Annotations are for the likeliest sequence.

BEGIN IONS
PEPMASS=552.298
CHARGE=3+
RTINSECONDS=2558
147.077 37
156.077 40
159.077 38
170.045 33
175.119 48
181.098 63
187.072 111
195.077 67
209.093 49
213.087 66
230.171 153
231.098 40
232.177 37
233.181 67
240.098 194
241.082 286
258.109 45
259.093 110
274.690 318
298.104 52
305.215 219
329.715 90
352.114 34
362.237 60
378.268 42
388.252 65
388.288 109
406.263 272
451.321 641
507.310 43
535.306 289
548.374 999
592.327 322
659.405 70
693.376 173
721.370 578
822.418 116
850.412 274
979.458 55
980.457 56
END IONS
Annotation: 451.321 -> y1 +K(+304.21), 548.374 -> y2 +P, 274.690 -> y2²⁺, 406.263 -> b1 +(+304.21)-T, 535.306 -> b2 +E, 592.327 -> b3 +G, 721.370 -> b4 +E, 850.412 -> b5 +E, 979.458 -> b6 +E, 659.405 -> y3-NH3, 378.268 -> a1, 507.310 -> a2, 693.376 -> a4, 822.418 -> a5, 159.077 -> int(EG-CO), 187.072 -> int(EG), 231.098 -> int(EE-CO), 240.098 -> int(EQ-H2O), 241.082 -> int(EE-H2O), 258.109 -> int(EQ), 259.093 -> int(EE), 305.215 -> tag ion, 980.457 -> b6 13C
Ranking:
1. (+304.21)-TEGEEEQPK(+304.21), very high, 99%
Mods: a TMTpro tag on the N-terminus and a TMTpro tag on K9 | Molecular formula: C58[13C]14H117N13[15N]4O26 | Calculated monoisotopic mass: 1653.8707 Da | Share of listed intensity explained: 83% | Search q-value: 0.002 | Order taken from the database: none

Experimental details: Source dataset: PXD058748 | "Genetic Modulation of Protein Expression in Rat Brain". Derived from Rattus norvegicus. Conditions of this sample: material: whole brain. The protease here was trypsin. Peptides were fragmented with HCD and the spectra were recorded on Orbitrap Fusion.